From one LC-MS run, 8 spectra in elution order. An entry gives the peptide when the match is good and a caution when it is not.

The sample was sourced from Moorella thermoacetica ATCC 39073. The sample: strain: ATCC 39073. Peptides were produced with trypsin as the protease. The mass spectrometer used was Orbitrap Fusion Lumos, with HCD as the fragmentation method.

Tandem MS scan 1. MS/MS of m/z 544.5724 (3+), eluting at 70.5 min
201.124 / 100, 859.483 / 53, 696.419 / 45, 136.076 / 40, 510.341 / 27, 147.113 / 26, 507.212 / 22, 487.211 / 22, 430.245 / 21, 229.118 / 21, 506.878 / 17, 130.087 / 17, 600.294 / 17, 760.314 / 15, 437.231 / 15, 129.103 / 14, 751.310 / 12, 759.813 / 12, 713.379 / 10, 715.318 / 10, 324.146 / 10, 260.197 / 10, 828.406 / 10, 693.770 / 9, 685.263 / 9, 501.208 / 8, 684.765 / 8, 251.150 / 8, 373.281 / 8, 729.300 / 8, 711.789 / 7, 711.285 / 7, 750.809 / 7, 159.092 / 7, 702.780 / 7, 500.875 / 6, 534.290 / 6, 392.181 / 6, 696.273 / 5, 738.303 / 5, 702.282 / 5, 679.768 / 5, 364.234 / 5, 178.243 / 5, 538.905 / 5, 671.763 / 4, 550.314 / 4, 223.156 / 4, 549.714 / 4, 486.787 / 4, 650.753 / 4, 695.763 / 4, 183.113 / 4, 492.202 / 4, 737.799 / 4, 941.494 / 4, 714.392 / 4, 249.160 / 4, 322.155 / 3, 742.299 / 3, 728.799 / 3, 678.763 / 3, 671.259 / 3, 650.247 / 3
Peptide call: LPNGFTWEDGSGSVK + a calcium ion in place of two protons (+37.947 Da) (site open)
Chance of being right: 40%
Peaks accounted for:
201.124 / 100 [n/a], 859.483 / 53 [n/a], 696.419 / 45 [n/a], 136.076 / 40 [n/a], 510.341 / 27 [n/a], 147.113 / 26 [y1], 507.212 / 22 [y14 3+ isotope], 487.211 / 22 [n/a], 430.245 / 21 [n/a], 229.118 / 21 [n/a], 506.878 / 17 [y14 3+], 130.087 / 17 [y1-NH3], 600.294 / 17 [n/a], 760.314 / 15 [y14 2+ isotope], 437.231 / 15 [n/a], 129.103 / 14 [y1-H2O], 751.310 / 12 [y14-NH3 2+], 759.813 / 12 [y14 2+], 713.379 / 10 [n/a], 715.318 / 10 [n/a], 324.146 / 10 [n/a], 260.197 / 10 [n/a], 828.406 / 10 [n/a], 693.770 / 9 [n/a], 685.263 / 9 [n/a], 501.208 / 8 [n/a], 684.765 / 8 [n/a], 251.150 / 8 [n/a], 373.281 / 8 [n/a], 729.300 / 8 [n/a], 711.789 / 7 [y13 2+ isotope], 711.285 / 7 [y13 2+], 750.809 / 7 [y14-H2O 2+], 159.092 / 7 [imm(W)], 702.780 / 7 [y13-NH3 2+], 500.875 / 6 [n/a], 534.290 / 6 [y6], 392.181 / 6 [n/a], 696.273 / 5 [n/a], 738.303 / 5 [n/a], 702.282 / 5 [y13-H2O 2+], 679.768 / 5 [n/a], 364.234 / 5 [n/a], 178.243 / 5 [n/a], 538.905 / 5 [prec-NH3 3+], 671.763 / 4 [n/a], 550.314 / 4 [n/a], 223.156 / 4 [n/a], 549.714 / 4 [n/a], 486.787 / 4 [n/a], 650.753 / 4 [n/a], 695.763 / 4 [n/a], 183.113 / 4 [n/a], 492.202 / 4 [n/a], 737.799 / 4 [n/a], 941.494 / 4 [n/a], 714.392 / 4 [n/a], 249.160 / 4 [n/a], 322.155 / 3 [n/a], 742.299 / 3 [n/a], 728.799 / 3 [n/a], 678.763 / 3 [n/a], 671.259 / 3 [n/a], 650.247 / 3 [n/a]

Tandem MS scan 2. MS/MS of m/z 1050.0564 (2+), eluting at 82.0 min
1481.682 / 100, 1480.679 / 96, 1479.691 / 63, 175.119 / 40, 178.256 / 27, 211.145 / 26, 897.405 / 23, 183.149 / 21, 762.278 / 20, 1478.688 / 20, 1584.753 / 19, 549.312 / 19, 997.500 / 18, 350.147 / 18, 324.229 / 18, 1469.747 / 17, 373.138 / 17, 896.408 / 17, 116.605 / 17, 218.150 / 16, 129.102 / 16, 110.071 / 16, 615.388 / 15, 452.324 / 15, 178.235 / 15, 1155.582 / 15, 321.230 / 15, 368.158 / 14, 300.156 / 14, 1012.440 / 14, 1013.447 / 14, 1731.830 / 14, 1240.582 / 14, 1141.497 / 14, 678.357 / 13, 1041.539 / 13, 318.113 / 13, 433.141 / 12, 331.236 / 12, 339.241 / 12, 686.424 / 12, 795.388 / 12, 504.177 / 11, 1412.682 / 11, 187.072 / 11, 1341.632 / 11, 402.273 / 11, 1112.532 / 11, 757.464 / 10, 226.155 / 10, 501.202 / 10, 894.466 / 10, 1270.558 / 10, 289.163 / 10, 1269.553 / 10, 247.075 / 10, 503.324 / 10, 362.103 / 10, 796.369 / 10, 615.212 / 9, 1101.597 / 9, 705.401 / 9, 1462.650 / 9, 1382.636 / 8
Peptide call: KPLLYAATGAN(+0.98)YEAMTALAK at M+1
Chance of being right: 90%
Peaks accounted for:
1481.682 / 100 [n/a], 1480.679 / 96 [n/a], 1479.691 / 63 [n/a], 175.119 / 40 [n/a], 178.256 / 27 [n/a], 211.145 / 26 [n/a], 897.405 / 23 [n/a], 183.149 / 21 [n/a], 762.278 / 20 [n/a], 1478.688 / 20 [n/a], 1584.753 / 19 [n/a], 549.312 / 19 [n/a], 997.500 / 18 [y9], 350.147 / 18 [n/a], 324.229 / 18 [n/a], 1469.747 / 17 [n/a], 373.138 / 17 [n/a], 896.408 / 17 [n/a], 116.605 / 17 [n/a], 218.150 / 16 [y2], 129.102 / 16 [y1-H2O], 110.071 / 16 [n/a], 615.388 / 15 [b5], 452.324 / 15 [b4], 178.235 / 15 [n/a], 1155.582 / 15 [n/a], 321.230 / 15 [b3-H2O], 368.158 / 14 [n/a], 300.156 / 14 [n/a], 1012.440 / 14 [n/a], 1013.447 / 14 [n/a], 1731.830 / 14 [n/a], 1240.582 / 14 [y12], 1141.497 / 14 [n/a], 678.357 / 13 [n/a], 1041.539 / 13 [n/a], 318.113 / 13 [n/a], 433.141 / 12 [n/a], 331.236 / 12 [y3], 339.241 / 12 [b3], 686.424 / 12 [b6], 795.388 / 12 [n/a], 504.177 / 11 [n/a], 1412.682 / 11 [y14], 187.072 / 11 [n/a], 1341.632 / 11 [y13], 402.273 / 11 [y4], 1112.532 / 11 [y10], 757.464 / 10 [b7], 226.155 / 10 [b2], 501.202 / 10 [n/a], 894.466 / 10 [n/a], 1270.558 / 10 [n/a], 289.163 / 10 [n/a], 1269.553 / 10 [n/a], 247.075 / 10 [n/a], 503.324 / 10 [y5], 362.103 / 10 [n/a], 796.369 / 10 [n/a], 615.212 / 9 [n/a], 1101.597 / 9 [b11], 705.401 / 9 [y7], 1462.650 / 9 [n/a], 1382.636 / 8 [n/a]

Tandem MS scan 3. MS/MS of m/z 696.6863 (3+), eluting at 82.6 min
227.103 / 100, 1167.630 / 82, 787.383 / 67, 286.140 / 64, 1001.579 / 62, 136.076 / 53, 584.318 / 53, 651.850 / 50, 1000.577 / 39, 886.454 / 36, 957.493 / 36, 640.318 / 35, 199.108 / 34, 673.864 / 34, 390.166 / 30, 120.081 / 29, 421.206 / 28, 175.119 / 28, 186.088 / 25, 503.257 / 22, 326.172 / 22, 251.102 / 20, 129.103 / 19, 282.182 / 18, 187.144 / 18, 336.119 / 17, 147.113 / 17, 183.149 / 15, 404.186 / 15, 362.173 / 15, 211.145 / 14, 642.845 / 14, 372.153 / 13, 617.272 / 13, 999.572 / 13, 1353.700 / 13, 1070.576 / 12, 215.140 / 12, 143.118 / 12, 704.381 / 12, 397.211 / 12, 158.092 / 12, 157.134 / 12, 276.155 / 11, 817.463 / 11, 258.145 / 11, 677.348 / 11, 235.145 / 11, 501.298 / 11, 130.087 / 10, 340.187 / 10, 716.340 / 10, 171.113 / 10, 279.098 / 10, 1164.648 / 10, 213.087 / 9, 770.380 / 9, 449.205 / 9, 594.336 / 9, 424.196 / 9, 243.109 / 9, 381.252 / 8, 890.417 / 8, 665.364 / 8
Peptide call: LGDYVNAGEPLAVFHVNDR at M+2
Chance of being right: 90%
Lower-ranked matches: LGDYVN(+0.98)AGEPLAVFHVNDR at M+1 - 5%
Peaks accounted for (best match):
227.103 / 100 [internal EP], 1167.630 / 82 [y10], 787.383 / 67 [y6], 286.140 / 64 [b3], 1001.579 / 62 [n/a], 136.076 / 53 [imm(Y)], 584.318 / 53 [y10 2+], 651.850 / 50 [n/a], 1000.577 / 39 [n/a], 886.454 / 36 [y7], 957.493 / 36 [y8], 640.318 / 35 [y5], 199.108 / 34 [internal EP-CO], 673.864 / 34 [n/a], 390.166 / 30 [n/a], 120.081 / 29 [imm(F)], 421.206 / 28 [a4], 175.119 / 28 [y1], 186.088 / 25 [internal NA], 503.257 / 22 [y4], 326.172 / 22 [n/a], 251.102 / 20 [internal DY-CO], 129.103 / 19 [n/a], 282.182 / 18 [internal PLA], 187.144 / 18 [n/a], 336.119 / 17 [internal GDY], 147.113 / 17 [n/a], 183.149 / 15 [internal PL-CO], 404.186 / 15 [y3], 362.173 / 15 [n/a], 211.145 / 14 [internal PL], 642.845 / 14 [n/a], 372.153 / 13 [internal NAGE], 617.272 / 13 [n/a], 999.572 / 13 [n/a], 1353.700 / 13 [y12], 1070.576 / 12 [y9], 215.140 / 12 [n/a], 143.118 / 12 [a2], 704.381 / 12 [n/a], 397.211 / 12 [internal GEPL], 158.092 / 12 [y1-NH3], 157.134 / 12 [n/a], 276.155 / 11 [n/a], 817.463 / 11 [n/a], 258.145 / 11 [a3], 677.348 / 11 [y12 2+], 235.145 / 11 [n/a], 501.298 / 11 [n/a], 130.087 / 10 [n/a], 340.187 / 10 [internal EPL], 716.340 / 10 [n/a], 171.113 / 10 [b2], 279.098 / 10 [internal DY], 1164.648 / 10 [n/a], 213.087 / 9 [n/a], 770.380 / 9 [n/a], 449.205 / 9 [b4], 594.336 / 9 [n/a], 424.196 / 9 [n/a], 243.109 / 9 [internal NAG], 381.252 / 8 [internal PLAV], 890.417 / 8 [n/a], 665.364 / 8 [n/a]

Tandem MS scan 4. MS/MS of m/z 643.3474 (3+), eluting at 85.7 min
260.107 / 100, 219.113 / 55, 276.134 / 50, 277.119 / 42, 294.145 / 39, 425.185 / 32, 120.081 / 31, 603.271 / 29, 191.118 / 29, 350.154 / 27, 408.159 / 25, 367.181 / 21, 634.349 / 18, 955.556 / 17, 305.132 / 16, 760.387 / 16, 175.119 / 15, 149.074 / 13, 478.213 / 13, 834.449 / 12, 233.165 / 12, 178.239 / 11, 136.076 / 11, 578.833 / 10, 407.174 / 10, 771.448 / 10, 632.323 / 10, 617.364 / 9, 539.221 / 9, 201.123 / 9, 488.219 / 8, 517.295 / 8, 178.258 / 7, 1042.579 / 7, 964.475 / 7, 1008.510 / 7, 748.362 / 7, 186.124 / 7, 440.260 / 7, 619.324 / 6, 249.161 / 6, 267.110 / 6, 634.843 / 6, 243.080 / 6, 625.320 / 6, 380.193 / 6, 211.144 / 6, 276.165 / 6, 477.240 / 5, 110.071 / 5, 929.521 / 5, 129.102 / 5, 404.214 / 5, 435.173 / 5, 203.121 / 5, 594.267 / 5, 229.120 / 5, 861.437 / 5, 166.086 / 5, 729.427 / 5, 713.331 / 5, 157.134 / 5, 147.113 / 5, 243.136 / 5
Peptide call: LFPYIN(+0.98)HSPGAITLEVR
Chance of being right: 55%
Peaks accounted for:
260.107 / 100 [n/a], 219.113 / 55 [n/a], 276.134 / 50 [n/a], 277.119 / 42 [n/a], 294.145 / 39 [n/a], 425.185 / 32 [n/a], 120.081 / 31 [imm(F)], 603.271 / 29 [n/a], 191.118 / 29 [n/a], 350.154 / 27 [n/a], 408.159 / 25 [n/a], 367.181 / 21 [n/a], 634.349 / 18 [b5], 955.556 / 17 [y9], 305.132 / 16 [n/a], 760.387 / 16 [n/a], 175.119 / 15 [y1], 149.074 / 13 [n/a], 478.213 / 13 [n/a], 834.449 / 12 [y15 2+], 233.165 / 12 [a2], 178.239 / 11 [n/a], 136.076 / 11 [imm(Y)], 578.833 / 10 [n/a], 407.174 / 10 [n/a], 771.448 / 10 [n/a], 632.323 / 10 [n/a], 617.364 / 9 [y5], 539.221 / 9 [n/a], 201.123 / 9 [n/a], 488.219 / 8 [n/a], 517.295 / 8 [n/a], 178.258 / 7 [n/a], 1042.579 / 7 [y10], 964.475 / 7 [n/a], 1008.510 / 7 [n/a], 748.362 / 7 [n/a], 186.124 / 7 [n/a], 440.260 / 7 [n/a], 619.324 / 6 [n/a], 249.161 / 6 [n/a], 267.110 / 6 [n/a], 634.843 / 6 [n/a], 243.080 / 6 [n/a], 625.320 / 6 [n/a], 380.193 / 6 [n/a], 211.144 / 6 [n/a], 276.165 / 6 [n/a], 477.240 / 5 [n/a], 110.071 / 5 [imm(H)], 929.521 / 5 [n/a], 129.102 / 5 [n/a], 404.214 / 5 [n/a], 435.173 / 5 [n/a], 203.121 / 5 [n/a], 594.267 / 5 [n/a], 229.120 / 5 [n/a], 861.437 / 5 [n/a], 166.086 / 5 [n/a], 729.427 / 5 [n/a], 713.331 / 5 [n/a], 157.134 / 5 [n/a], 147.113 / 5 [n/a], 243.136 / 5 [n/a]

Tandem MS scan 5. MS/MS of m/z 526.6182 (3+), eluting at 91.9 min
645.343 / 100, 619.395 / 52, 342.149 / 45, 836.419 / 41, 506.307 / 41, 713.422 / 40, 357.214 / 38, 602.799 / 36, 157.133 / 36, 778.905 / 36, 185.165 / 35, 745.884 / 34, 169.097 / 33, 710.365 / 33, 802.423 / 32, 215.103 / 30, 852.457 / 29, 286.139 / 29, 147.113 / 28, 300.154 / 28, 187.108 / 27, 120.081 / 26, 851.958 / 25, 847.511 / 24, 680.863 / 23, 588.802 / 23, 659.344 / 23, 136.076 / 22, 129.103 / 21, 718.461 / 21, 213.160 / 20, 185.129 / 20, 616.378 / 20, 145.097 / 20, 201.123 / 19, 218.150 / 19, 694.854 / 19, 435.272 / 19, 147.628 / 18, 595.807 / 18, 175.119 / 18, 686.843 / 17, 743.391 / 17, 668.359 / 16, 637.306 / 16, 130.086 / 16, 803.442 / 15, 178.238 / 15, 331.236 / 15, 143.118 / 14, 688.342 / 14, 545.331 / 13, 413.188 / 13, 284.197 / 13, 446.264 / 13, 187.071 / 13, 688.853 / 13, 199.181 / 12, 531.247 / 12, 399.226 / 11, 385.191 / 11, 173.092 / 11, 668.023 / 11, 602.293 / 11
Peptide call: TATAADAQEVIAFIR at M+1
Chance of being right: 99%
Peaks accounted for:
645.343 / 100 [n/a], 619.395 / 52 [y5], 342.149 / 45 [n/a], 836.419 / 41 [n/a], 506.307 / 41 [y4], 713.422 / 40 [n/a], 357.214 / 38 [n/a], 602.799 / 36 [n/a], 157.133 / 36 [n/a], 778.905 / 36 [n/a], 185.165 / 35 [n/a], 745.884 / 34 [n/a], 169.097 / 33 [n/a], 710.365 / 33 [n/a], 802.423 / 32 [n/a], 215.103 / 30 [n/a], 852.457 / 29 [n/a], 286.139 / 29 [n/a], 147.113 / 28 [n/a], 300.154 / 28 [n/a], 187.108 / 27 [n/a], 120.081 / 26 [imm(F)], 851.958 / 25 [n/a], 847.511 / 24 [y7], 680.863 / 23 [n/a], 588.802 / 23 [n/a], 659.344 / 23 [n/a], 136.076 / 22 [n/a], 129.103 / 21 [n/a], 718.461 / 21 [y6], 213.160 / 20 [n/a], 185.129 / 20 [n/a], 616.378 / 20 [n/a], 145.097 / 20 [a2], 201.123 / 19 [n/a], 218.150 / 19 [n/a], 694.854 / 19 [n/a], 435.272 / 19 [y3], 147.628 / 18 [n/a], 595.807 / 18 [n/a], 175.119 / 18 [y1], 686.843 / 17 [n/a], 743.391 / 17 [n/a], 668.359 / 16 [n/a], 637.306 / 16 [n/a], 130.086 / 16 [n/a], 803.442 / 15 [n/a], 178.238 / 15 [n/a], 331.236 / 15 [n/a], 143.118 / 14 [n/a], 688.342 / 14 [n/a], 545.331 / 13 [n/a], 413.188 / 13 [n/a], 284.197 / 13 [n/a], 446.264 / 13 [n/a], 187.071 / 13 [n/a], 688.853 / 13 [n/a], 199.181 / 12 [n/a], 531.247 / 12 [b6], 399.226 / 11 [n/a], 385.191 / 11 [n/a], 173.092 / 11 [b2], 668.023 / 11 [n/a], 602.293 / 11 [n/a]

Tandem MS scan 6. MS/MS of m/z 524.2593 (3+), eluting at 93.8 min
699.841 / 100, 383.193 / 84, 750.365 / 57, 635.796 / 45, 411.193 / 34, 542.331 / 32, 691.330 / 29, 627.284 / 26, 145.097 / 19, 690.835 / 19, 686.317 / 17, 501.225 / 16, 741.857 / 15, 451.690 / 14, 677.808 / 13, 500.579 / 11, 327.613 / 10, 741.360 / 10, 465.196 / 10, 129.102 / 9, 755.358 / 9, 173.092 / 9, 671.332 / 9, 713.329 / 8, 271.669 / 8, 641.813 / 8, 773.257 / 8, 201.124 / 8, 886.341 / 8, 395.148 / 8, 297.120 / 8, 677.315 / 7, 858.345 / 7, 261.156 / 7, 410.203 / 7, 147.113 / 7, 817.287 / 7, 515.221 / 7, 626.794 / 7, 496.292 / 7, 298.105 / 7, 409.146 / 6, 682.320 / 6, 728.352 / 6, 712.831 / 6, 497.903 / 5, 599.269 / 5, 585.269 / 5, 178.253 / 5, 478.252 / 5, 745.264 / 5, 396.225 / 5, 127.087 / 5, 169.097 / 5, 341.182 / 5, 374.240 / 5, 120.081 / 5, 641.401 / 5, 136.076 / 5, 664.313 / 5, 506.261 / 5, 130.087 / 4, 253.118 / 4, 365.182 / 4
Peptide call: ATGAWEYIVPALNK + a calcium ion in place of two protons (+37.947 Da) (site open)
Chance of being right: 90%
Peaks accounted for:
699.841 / 100 [y12 2+], 383.193 / 84 [n/a], 750.365 / 57 [y13 2+], 635.796 / 45 [n/a], 411.193 / 34 [n/a], 542.331 / 32 [y5], 691.330 / 29 [y12-NH3 2+], 627.284 / 26 [n/a], 145.097 / 19 [a2], 690.835 / 19 [y12-H2O 2+], 686.317 / 17 [n/a], 501.225 / 16 [n/a], 741.857 / 15 [y13-NH3 2+], 451.690 / 14 [n/a], 677.808 / 13 [n/a], 500.579 / 11 [y13 3+], 327.613 / 10 [n/a], 741.360 / 10 [y13-H2O 2+], 465.196 / 10 [n/a], 129.102 / 9 [y1-H2O], 755.358 / 9 [n/a], 173.092 / 9 [b2], 671.332 / 9 [y11 2+], 713.329 / 8 [n/a], 271.669 / 8 [y5 2+], 641.813 / 8 [n/a], 773.257 / 8 [n/a], 201.124 / 8 [n/a], 886.341 / 8 [n/a], 395.148 / 8 [n/a], 297.120 / 8 [n/a], 677.315 / 7 [n/a], 858.345 / 7 [n/a], 261.156 / 7 [y2], 410.203 / 7 [n/a], 147.113 / 7 [y1], 817.287 / 7 [b7], 515.221 / 7 [n/a], 626.794 / 7 [n/a], 496.292 / 7 [n/a], 298.105 / 7 [n/a], 409.146 / 6 [n/a], 682.320 / 6 [n/a], 728.352 / 6 [n/a], 712.831 / 6 [n/a], 497.903 / 5 [n/a], 599.269 / 5 [n/a], 585.269 / 5 [n/a], 178.253 / 5 [n/a], 478.252 / 5 [n/a], 745.264 / 5 [n/a], 396.225 / 5 [internal PALN], 127.087 / 5 [n/a], 169.097 / 5 [internal PA], 341.182 / 5 [n/a], 374.240 / 5 [y3], 120.081 / 5 [n/a], 641.401 / 5 [y6], 136.076 / 5 [imm(Y)], 664.313 / 5 [n/a], 506.261 / 5 [n/a], 130.087 / 4 [y1-NH3], 253.118 / 4 [n/a], 365.182 / 4 [n/a]

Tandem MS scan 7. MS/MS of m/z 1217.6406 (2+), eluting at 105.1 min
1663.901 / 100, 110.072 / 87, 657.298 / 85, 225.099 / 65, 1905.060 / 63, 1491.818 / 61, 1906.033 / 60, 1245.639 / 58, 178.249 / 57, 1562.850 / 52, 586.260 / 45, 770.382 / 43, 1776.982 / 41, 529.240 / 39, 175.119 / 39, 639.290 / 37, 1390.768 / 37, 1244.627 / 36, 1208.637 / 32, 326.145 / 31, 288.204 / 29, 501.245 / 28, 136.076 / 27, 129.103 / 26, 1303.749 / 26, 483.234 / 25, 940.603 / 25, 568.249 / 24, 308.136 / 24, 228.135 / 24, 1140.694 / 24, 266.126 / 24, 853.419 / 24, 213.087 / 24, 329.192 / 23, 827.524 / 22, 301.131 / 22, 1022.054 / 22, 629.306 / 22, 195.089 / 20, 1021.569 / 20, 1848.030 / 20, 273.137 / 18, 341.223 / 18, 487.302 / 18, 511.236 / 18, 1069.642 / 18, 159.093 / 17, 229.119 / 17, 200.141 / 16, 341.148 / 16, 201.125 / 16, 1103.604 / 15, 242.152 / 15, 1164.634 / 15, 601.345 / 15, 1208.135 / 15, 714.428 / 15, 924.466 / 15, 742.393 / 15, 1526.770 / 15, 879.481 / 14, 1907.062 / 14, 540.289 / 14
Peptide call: EVYHGAITATSYAEILLNQAIR at M+1
Chance of being right: 99%
Peaks accounted for:
1663.901 / 100 [y15], 110.072 / 87 [imm(H)], 657.298 / 85 [b6], 225.099 / 65 [n/a], 1905.060 / 63 [y18], 1491.818 / 61 [y13], 1906.033 / 60 [n/a], 1245.639 / 58 [n/a], 178.249 / 57 [n/a], 1562.850 / 52 [y14], 586.260 / 45 [b5], 770.382 / 43 [b7], 1776.982 / 41 [y16], 529.240 / 39 [b4], 175.119 / 39 [y1], 639.290 / 37 [b6-H2O], 1390.768 / 37 [y12], 1244.627 / 36 [n/a], 1208.637 / 32 [prec-NH3 2+], 326.145 / 31 [n/a], 288.204 / 29 [y2], 501.245 / 28 [a4], 136.076 / 27 [imm(Y)], 129.103 / 26 [n/a], 1303.749 / 26 [y11], 483.234 / 25 [n/a], 940.603 / 25 [y8], 568.249 / 24 [b5-H2O], 308.136 / 24 [n/a], 228.135 / 24 [internal LN], 1140.694 / 24 [y10], 266.126 / 24 [internal HGA], 853.419 / 24 [b8-H2O], 213.087 / 24 [n/a], 329.192 / 23 [n/a], 827.524 / 22 [y7], 301.131 / 22 [internal YH], 1022.054 / 22 [n/a], 629.306 / 22 [a6], 195.089 / 20 [internal HG], 1021.569 / 20 [y19 2+], 1848.030 / 20 [y17], 273.137 / 18 [internal YH-CO], 341.223 / 18 [n/a], 487.302 / 18 [y4], 511.236 / 18 [b4-H2O], 1069.642 / 18 [y9], 159.093 / 17 [n/a], 229.119 / 17 [b2], 200.141 / 16 [internal LN-CO], 341.148 / 16 [n/a], 201.125 / 16 [a2], 1103.604 / 15 [n/a], 242.152 / 15 [internal GAI], 1164.634 / 15 [n/a], 601.345 / 15 [y5], 1208.135 / 15 [prec-H2O 2+], 714.428 / 15 [y6], 924.466 / 15 [b9-H2O], 742.393 / 15 [a7], 1526.770 / 15 [n/a], 879.481 / 14 [n/a], 1907.062 / 14 [n/a], 540.289 / 14 [n/a]

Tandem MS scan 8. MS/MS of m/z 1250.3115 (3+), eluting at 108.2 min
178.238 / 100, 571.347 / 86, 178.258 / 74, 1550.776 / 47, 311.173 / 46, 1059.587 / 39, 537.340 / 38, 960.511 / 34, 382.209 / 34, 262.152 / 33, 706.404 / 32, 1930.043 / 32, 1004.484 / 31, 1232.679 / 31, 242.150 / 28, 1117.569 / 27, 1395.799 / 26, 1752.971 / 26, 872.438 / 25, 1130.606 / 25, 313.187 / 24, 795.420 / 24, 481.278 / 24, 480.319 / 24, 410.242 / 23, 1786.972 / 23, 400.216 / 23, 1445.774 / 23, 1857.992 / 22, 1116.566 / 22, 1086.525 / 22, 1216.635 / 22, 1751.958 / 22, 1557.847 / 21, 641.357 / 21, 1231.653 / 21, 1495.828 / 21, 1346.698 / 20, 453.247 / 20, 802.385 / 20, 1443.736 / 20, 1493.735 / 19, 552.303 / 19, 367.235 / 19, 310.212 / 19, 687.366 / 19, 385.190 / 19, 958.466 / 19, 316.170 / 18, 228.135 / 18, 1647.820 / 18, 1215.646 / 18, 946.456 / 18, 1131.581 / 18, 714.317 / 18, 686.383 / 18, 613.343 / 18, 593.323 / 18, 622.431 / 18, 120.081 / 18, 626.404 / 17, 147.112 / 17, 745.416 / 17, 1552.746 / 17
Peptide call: GLPVIGIPGTIDNDIAGTDYTIGFDTAVNTAVEAISR at M+2
Chance of being right: 85%
Lower-ranked matches: GLPVIGIPGTIDN(+0.98)DIAGTDYTIGFDTAVNTAVEAISR at M+1 - 5%
Peaks accounted for (best match):
178.238 / 100 [n/a], 571.347 / 86 [n/a], 178.258 / 74 [n/a], 1550.776 / 47 [y15], 311.173 / 46 [n/a], 1059.587 / 39 [y10], 537.340 / 38 [b6], 960.511 / 34 [y9], 382.209 / 34 [n/a], 262.152 / 33 [y2], 706.404 / 32 [n/a], 1930.043 / 32 [n/a], 1004.484 / 31 [n/a], 1232.679 / 31 [n/a], 242.150 / 28 [internal IAG], 1117.569 / 27 [n/a], 1395.799 / 26 [n/a], 1752.971 / 26 [n/a], 872.438 / 25 [n/a], 1130.606 / 25 [y11], 313.187 / 24 [n/a], 795.420 / 24 [n/a], 481.278 / 24 [n/a], 480.319 / 24 [b5], 410.242 / 23 [n/a], 1786.972 / 23 [n/a], 400.216 / 23 [n/a], 1445.774 / 23 [n/a], 1857.992 / 22 [n/a], 1116.566 / 22 [n/a], 1086.525 / 22 [n/a], 1216.635 / 22 [n/a], 1751.958 / 22 [n/a], 1557.847 / 21 [n/a], 641.357 / 21 [n/a], 1231.653 / 21 [y12], 1495.828 / 21 [n/a], 1346.698 / 20 [y13], 453.247 / 20 [n/a], 802.385 / 20 [n/a], 1443.736 / 20 [n/a], 1493.735 / 19 [y14], 552.303 / 19 [n/a], 367.235 / 19 [b4], 310.212 / 19 [internal LPV], 687.366 / 19 [n/a], 385.190 / 19 [n/a], 958.466 / 19 [n/a], 316.170 / 18 [n/a], 228.135 / 18 [n/a], 1647.820 / 18 [n/a], 1215.646 / 18 [n/a], 946.456 / 18 [n/a], 1131.581 / 18 [n/a], 714.317 / 18 [n/a], 686.383 / 18 [n/a], 613.343 / 18 [n/a], 593.323 / 18 [n/a], 622.431 / 18 [n/a], 120.081 / 18 [imm(F)], 626.404 / 17 [n/a], 147.112 / 17 [n/a], 745.416 / 17 [y7], 1552.746 / 17 [n/a]